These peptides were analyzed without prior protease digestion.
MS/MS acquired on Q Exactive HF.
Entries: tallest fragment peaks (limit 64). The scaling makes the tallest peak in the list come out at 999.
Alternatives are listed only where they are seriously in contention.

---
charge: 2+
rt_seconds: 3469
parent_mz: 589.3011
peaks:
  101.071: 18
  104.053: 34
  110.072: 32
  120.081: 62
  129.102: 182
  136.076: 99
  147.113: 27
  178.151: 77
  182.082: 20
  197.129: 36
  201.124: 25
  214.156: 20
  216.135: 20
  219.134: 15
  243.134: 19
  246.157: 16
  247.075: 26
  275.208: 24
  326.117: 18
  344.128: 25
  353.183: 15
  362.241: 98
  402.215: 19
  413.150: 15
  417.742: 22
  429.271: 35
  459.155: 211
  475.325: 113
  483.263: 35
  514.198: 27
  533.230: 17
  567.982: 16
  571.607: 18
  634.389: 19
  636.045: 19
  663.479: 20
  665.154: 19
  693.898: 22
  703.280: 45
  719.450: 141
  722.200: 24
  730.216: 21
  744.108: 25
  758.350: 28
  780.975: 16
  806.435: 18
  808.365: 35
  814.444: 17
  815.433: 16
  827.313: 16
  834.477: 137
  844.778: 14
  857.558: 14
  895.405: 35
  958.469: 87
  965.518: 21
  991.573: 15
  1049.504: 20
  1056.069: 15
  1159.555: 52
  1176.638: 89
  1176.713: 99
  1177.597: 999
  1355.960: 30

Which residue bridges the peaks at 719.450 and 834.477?
The gap amounts to 115.027; the matching residue is aspartate (D) at residue mass 115.027.

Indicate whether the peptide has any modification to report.
Yes. Mods: cyclisation to pyroglutamate on the N-terminus.

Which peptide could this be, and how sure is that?
#1 (-17.03)-QTMDMIISKK - near certain

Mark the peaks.
101.071 (Q immonium) | 104.053 (M immonium) | 129.102 (y1-H2O) | 147.113 (y1) | 275.208 (y2) | 326.117 (b3-H2O) | 344.128 (b3) | 362.241 (y3) | 417.742 (y7(2+)) | 459.155 (b4) | 475.325 (y4) | 483.263 (y8(2+)) | 703.280 (b6) | 719.450 (y6) | 834.477 (y7) | 965.518 (y8) | 1177.597 (precursor)

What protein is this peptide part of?
Golgi pH regulator A (GPR89A, B7ZAQ6), residues 195 to 204.

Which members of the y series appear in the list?
y1, y2, y3, y4, y6, y7 and y8.

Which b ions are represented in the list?
b3, b4 and b6.